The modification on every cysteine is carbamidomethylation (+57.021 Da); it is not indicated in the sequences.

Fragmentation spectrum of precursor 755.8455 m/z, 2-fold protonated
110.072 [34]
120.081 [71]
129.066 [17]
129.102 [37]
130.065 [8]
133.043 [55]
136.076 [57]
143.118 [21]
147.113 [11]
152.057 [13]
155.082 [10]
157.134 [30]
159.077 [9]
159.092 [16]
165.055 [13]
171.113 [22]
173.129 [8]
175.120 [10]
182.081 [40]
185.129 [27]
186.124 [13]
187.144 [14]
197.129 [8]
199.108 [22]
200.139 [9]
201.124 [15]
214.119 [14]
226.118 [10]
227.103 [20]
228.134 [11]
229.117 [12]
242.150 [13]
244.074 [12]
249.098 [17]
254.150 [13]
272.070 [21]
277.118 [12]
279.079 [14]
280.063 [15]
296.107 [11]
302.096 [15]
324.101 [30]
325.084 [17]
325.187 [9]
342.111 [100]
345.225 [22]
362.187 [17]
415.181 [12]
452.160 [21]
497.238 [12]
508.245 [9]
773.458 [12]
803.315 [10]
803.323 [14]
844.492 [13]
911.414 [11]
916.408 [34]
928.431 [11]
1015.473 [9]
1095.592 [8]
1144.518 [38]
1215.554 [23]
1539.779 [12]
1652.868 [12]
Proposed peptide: ALSAGNIDDALQCY (90%)
PTMs: only the fixed ones
Molecular formula: C63H99N17O24S
Mass error: -0.3 ppm
Intensity explained: 35%
Backbone bonds with an ion: 4 of 13
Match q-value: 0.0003
Protein: Stress-induced-phosphoprotein 1 (Stip1, Q60864)
Species: Mus musculus
Specificity: one end was not made by the enzyme
Stretches of unproven order: A1-L2, S3-A10, L11-Q12
Peak annotations:
ion	m/z
y1	182.08
y2	342.11
b2	185.13
b10	928.43
y2-H2O	324.10
y3-H2O	452.16
b3-H2O	254.15
b4-H2O	325.19
b6-NH3	497.24
b10-NH3	911.41
a2	157.13
internal DDA	302.10
internal IDDA	415.18
immonium C(cam)	133.04
immonium Y	136.08

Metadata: Organism(s): Mus musculus. Conditions of this sample: strain: NOD; material: pancreatic islets. The proteins had been digested by trypsin. Data were collected on timsTOF. Fragment peaks have been charge-reduced to 1+ wherever their charge could be determined.